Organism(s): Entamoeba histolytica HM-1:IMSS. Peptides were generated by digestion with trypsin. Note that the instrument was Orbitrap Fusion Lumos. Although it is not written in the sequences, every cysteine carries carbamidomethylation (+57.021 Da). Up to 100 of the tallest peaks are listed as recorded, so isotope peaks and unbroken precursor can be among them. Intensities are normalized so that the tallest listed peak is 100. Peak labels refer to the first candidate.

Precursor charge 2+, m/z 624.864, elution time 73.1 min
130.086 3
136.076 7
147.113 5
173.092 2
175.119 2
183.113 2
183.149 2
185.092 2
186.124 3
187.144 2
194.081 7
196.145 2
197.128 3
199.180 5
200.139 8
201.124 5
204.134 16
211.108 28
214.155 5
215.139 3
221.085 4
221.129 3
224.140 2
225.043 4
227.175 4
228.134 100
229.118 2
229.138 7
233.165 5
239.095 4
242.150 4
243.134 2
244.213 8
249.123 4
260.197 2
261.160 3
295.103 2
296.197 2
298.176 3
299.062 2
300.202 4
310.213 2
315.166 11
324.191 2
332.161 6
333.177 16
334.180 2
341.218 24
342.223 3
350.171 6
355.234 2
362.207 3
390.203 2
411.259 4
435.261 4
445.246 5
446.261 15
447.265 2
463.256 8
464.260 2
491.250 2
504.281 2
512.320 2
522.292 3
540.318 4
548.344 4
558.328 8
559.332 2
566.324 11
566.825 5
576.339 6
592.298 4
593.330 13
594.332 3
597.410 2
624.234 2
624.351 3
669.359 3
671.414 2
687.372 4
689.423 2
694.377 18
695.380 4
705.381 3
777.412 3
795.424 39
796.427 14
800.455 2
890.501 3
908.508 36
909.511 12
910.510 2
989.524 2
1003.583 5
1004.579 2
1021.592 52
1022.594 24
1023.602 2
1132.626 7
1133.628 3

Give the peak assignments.
147.113  y1
204.134  y2
333.177  y3
446.261  y4
593.330  y5
694.377  y6
795.424  y7
908.508  y8
1021.592  y9
228.134  b2
341.218  b3
130.086  y1-NH3
186.124  y2-H2O
315.166  y3-H2O
777.412  y7-H2O
890.501  y8-H2O
1003.583  y9-H2O
1132.626  y10-NH3
566.324  y10-H2O(2+)
211.108  b2-NH3
324.191  b3-NH3
200.139  a2
187.144  internal-LT-CO
197.128  internal-LT-H2O
199.180  internal-LL-CO
214.155  internal-QL-CO
215.139  internal-LT
221.129  internal-TF-CO
227.175  internal-LL
233.165  internal-FI-CO
242.150  internal-QL
243.134  internal-IE
249.123  internal-TF
261.160  internal-FI
332.161  internal-TTF-H2O
350.171  internal-TTF
355.234  internal-QLL
362.207  internal-TFI
390.203  internal-FIE
463.256  internal-LTTF
491.250  internal-TFIE
229.138  b2 isotope
334.180  y3 isotope
342.223  b3 isotope
447.265  y4 isotope
464.260  internal-LTTF isotope
566.825  y10-H2O(2+) isotope
594.332  y5 isotope
695.380  y6 isotope
796.427  y7 isotope
909.511  y8 isotope
910.510  y8 2nd isotope
1004.579  y9-H2O isotope
1022.594  y9 isotope
1023.602  y9 2nd isotope
1133.628  y10-NH3 isotope

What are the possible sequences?
VQLLTTFIEGK 0.99

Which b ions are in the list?
b2 and b3.

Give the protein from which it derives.
small monomeric GTPase (EHI_126310, C4LW15), residues 17 to 27.